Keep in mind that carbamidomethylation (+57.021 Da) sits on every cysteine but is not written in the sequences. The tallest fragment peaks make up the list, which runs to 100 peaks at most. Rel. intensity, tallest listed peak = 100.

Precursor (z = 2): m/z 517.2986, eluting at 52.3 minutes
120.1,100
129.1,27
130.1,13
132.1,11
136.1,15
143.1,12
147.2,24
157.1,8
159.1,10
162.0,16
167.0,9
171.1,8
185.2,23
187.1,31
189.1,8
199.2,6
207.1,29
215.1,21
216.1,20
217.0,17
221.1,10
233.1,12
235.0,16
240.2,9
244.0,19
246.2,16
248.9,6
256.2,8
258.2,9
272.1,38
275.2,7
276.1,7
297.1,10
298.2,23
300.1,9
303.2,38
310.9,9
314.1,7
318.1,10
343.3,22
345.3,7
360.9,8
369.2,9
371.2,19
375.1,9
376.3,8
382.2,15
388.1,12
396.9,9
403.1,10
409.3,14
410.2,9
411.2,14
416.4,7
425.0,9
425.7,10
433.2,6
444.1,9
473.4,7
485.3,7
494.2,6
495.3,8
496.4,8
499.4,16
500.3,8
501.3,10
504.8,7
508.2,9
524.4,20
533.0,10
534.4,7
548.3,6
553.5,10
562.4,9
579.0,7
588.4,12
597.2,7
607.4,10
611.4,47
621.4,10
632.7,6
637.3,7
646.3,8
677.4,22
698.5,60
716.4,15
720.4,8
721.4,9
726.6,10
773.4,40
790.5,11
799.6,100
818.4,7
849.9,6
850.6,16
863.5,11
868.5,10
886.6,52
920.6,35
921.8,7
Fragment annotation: y1 = 185.2; a2 = 207.1; b2 = 235.0; y2 = 298.2; b3-H2O = 318.1; y3 = 411.2; y4 = 524.4; y5 = 611.4; y6 = 698.5; y7 = 799.6; y8-H2O = 868.5; y8 = 886.6
Best hit: FSTSSLLLR(+10) (99%)
Chemical formula: C40[13C]6H78N8[15N]4O14
Calculated mass: 1032.5843 Da
Precursor mass error: -1.6 ppm
Intensity explained: 26%
Cleavages seen: 8 of 8

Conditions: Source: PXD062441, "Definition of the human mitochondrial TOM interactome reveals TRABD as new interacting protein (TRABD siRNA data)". Origin (species): Homo sapiens. Enzyme: trypsin. Fragmentation by HCD; spectra measured on Orbitrap Ascend. MS2 resolution: low (0.5 m/z tolerance).